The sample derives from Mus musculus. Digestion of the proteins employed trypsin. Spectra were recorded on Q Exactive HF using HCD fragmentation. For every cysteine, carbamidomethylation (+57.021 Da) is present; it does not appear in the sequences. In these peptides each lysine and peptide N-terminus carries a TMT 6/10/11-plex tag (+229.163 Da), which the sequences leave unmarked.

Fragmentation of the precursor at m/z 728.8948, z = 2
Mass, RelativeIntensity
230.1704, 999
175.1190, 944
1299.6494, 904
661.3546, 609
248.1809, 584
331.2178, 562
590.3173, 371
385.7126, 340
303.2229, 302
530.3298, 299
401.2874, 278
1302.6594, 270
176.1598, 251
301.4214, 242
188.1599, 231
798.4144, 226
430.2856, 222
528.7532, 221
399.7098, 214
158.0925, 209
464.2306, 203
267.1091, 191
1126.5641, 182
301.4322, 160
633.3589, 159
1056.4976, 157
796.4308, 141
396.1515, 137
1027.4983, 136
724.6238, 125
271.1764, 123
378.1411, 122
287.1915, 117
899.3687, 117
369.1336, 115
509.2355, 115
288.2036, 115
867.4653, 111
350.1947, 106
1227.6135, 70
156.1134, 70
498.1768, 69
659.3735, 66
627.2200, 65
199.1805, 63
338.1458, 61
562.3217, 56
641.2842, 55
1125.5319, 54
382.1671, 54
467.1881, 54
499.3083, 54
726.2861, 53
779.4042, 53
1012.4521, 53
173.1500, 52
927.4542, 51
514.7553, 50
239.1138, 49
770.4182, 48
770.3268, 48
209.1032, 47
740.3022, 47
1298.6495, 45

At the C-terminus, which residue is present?
Arginine [R].

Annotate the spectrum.
y_1 +R 175.1190, y_2 +L 288.2036, y_3 +L 401.2874, y_4 +E 530.3298, y_5 +E 659.3735, y_6 +H 796.4308, y_7 +A 867.4653, y_8 +C 1027.4983, y_9 +V 1126.5641, b_1 +T 331.2178, b_2 +V 430.2856, b_3 +C 590.3173, b_4 +A 661.3546, b_5 +H 798.4144, b_5++ 399.7098, b_6 +E 927.4542, b_6++ 464.2306, b_7 +E 1056.4976, b_7++ 528.7532, y_1-NH3 158.0925, y_2-NH3 271.1764, y_6-NH3 779.4042, a_1 303.2229, a_3 562.3217, a_4 633.3589, a_5 770.4182, AH internal 209.1032, HE-CO internal 239.1138, HE internal 267.1091, AHE internal 338.1458, CAH internal 369.1336, HEE-H2O internal 378.1411, HEE internal 396.1515, AHEE internal 467.1881, CAHE internal 498.1768, HEEL internal 509.2355, whole tag 230.1704

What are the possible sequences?
- TVCAHEELLR (prob. 0.99)

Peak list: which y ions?
y1, y2, y3, y4, y5, y6, y7, y8 and y9.

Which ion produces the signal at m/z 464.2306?
Peak at m/z 464.2306, assigned b_6++: the first 6 residues (TVCAHE), charge 2+.